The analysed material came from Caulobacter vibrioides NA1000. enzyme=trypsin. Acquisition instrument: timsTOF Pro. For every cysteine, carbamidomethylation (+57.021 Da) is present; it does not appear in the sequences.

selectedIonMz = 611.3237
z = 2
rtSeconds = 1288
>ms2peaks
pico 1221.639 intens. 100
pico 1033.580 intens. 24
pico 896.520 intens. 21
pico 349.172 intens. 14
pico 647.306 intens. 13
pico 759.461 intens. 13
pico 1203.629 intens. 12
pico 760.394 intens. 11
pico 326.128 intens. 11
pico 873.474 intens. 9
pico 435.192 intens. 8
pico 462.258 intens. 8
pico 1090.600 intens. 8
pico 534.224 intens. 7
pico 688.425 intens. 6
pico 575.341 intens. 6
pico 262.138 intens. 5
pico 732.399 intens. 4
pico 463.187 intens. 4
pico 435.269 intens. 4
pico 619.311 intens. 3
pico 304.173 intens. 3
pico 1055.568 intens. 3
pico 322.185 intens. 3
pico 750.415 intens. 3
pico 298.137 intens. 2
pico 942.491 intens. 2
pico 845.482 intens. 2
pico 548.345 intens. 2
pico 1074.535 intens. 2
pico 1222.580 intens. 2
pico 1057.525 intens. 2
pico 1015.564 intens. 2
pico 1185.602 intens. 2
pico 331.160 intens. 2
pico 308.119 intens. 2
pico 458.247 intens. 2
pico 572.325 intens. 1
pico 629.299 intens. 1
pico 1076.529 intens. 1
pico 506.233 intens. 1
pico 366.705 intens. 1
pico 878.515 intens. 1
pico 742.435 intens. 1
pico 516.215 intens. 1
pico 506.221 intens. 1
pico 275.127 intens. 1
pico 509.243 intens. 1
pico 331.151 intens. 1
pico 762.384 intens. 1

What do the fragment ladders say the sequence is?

With m/z 611.3237 and charge 2+, the precursor has a neutral mass of 1220.633 Da.

With water plus a proton (19.018) as the starting point, the y ladder from the C-terminus reads:
y2 262.138: +243.120 = a gap that could be D + K, or G + W, or R + S
y3 349.172: +87.034 = S
y4 462.258: +113.086 = L/I
y5 575.341: +113.083 = L/I
y6 688.425: +113.084 = L/I
y7 759.461: +71.036 = A
y8 896.520: +137.059 = H
y9 1033.580: +137.060 = H
y10 1090.600: +57.020 = G
Last y ion to whole peptide (MH+): 131.04 = M

b ions in order from the N-terminus, measured from a proton (1.007):
b ion 326.128: +325.121 = unidentified residues
b ion 463.187: +137.059 = H
b ion 534.224: +71.037 = A
b ion 647.306: +113.082 = L/I
b ion 760.394: +113.088 = L/I
b ion 873.474: +113.080 = L/I
MH+ minus water minus the last b ion: 330.16 = unidentified residues

Putting the steps together: MGHHALLLS(243.120 Da). This is not a full sequence. L is written for L/I.

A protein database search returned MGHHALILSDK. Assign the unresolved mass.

243.120 Da is DK, whose residues add up to 243.122.
Peptide mass: 1220.634 Da (calculated).

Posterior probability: 0.99
Peak annotations: 262.138: y2, 275.127: int. HH, 298.137: a3, 308.119: b3-H2O, 322.185: int. HAL, 326.128: b3, 331.160: y3-H2O, 349.172: y3, 435.192: a4, 435.269: int. HALI, 462.258: y4, 463.187: b4, 506.233: a5, 516.215: b5-H2O, 534.224: b5, 575.341: y5, 619.311: a6, 629.299: b6-H2O, 647.306: b6, 688.425: y6, 732.399: a7, 742.435: y7-NH3, 759.461: y7, 760.394: b7, 845.482: a8, 873.474: b8, 878.515: y8-H2O, 896.520: y8, 942.491: b9-H2O, 1015.564: y9-H2O, 1033.580: y9, 1057.525: b10-H2O, 1090.600: y10, 1221.639: precursor